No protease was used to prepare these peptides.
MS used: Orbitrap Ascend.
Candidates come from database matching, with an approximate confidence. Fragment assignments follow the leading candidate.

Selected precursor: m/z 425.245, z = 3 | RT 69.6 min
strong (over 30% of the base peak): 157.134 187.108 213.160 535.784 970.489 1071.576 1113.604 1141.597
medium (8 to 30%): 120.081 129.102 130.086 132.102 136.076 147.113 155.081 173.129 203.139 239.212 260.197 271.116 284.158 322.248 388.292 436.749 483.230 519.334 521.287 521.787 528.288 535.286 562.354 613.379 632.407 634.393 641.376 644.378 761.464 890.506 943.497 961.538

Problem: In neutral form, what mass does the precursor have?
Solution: The expression (m/z − 1.00728) × 3 evaluates to 1272.713 Da.

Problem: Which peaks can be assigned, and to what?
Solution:
147.113,y1
260.197,y2
388.292,y3
519.334,y4
632.407,y5
761.464,y6
890.506,y7
961.538,y8
129.102,y1-H2O
130.086,y1-NH3
436.749,y7-H2O(2+)
1071.576,y9-H2O
157.134,a2

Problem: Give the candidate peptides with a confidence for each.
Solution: AIQAEEIMKLK (very strong)

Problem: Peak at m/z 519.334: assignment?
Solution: The peak at m/z 519.334 comes from y4, that is, the last 4 residues (MKLK), charge 1+.

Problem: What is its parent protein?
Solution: ATP-dependent Clp protease proteolytic subunit, mitochondrial (CLPP, Q16740), residues 192 to 202.